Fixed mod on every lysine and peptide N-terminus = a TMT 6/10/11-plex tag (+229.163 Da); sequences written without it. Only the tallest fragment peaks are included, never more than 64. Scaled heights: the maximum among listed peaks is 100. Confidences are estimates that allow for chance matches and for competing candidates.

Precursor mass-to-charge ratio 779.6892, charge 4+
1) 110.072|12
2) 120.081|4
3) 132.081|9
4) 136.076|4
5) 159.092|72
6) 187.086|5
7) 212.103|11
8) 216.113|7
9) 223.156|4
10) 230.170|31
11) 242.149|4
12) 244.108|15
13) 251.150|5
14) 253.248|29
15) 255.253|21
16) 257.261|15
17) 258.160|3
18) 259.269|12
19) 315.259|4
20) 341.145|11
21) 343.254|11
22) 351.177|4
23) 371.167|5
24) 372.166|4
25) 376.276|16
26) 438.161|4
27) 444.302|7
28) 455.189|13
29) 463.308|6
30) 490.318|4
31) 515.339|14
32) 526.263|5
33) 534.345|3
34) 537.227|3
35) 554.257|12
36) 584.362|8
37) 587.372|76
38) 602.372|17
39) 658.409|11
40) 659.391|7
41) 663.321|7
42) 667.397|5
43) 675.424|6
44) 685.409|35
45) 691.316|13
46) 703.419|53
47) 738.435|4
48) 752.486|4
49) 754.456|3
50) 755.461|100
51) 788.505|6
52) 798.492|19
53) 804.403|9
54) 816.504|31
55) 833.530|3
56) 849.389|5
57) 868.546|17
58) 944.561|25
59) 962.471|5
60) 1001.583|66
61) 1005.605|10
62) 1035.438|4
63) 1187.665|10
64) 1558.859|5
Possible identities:
* ITASTIQGWVLSAPNENVHLPAPNK 99%
Modifications: only the fixed ones; Elemental formula: C135[13C]8H229N35[15N]2O40; Monoisotopic mass: 3114.7232 Da; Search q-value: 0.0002; Precursor neutral mass: 3114.728 Da
Assigned peaks: 110.07 is immonium H, 159.09 is immonium W, 212.10 is int PN, 216.11 is int GW-CO, 223.16 is int HL-CO, 230.17 is whole tag, 242.15 is int IQ, 244.11 is int GW, 251.15 is int HL, 315.26 is a1, 341.15 is int PNE, 343.25 is b1, 351.18 is int NVH, 372.17 is int QGW, 376.28 is y1, 444.30 is b2, 455.19 is int PNEN, 490.32 is y2, 515.34 is b3, 554.26 is int PNENV, 584.36 is b4-H2O, 587.37 is y3, 602.37 is b4, 658.41 is y4, 675.42 is a5, 685.41 is b5-H2O, 691.32 is int PNENVH, 703.42 is b5, 738.44 is y5-NH3, 755.46 is y5, 788.51 is a6, 798.49 is b6-H2O, 816.50 is b6, 868.55 is y6, 944.56 is b7, 1001.58 is b8, 1005.61 is y7, 1187.67 is b9, 1558.86 is y12

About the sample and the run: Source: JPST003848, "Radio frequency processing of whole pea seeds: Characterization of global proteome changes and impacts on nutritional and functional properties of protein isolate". Sample: Lathyrus oleraceus subsp. oleraceus. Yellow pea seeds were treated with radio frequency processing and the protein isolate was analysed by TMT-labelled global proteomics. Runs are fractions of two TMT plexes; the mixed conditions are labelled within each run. Recorded for this sample: material: seed protein isolate. Protease used: trypsin. Run on Q Exactive.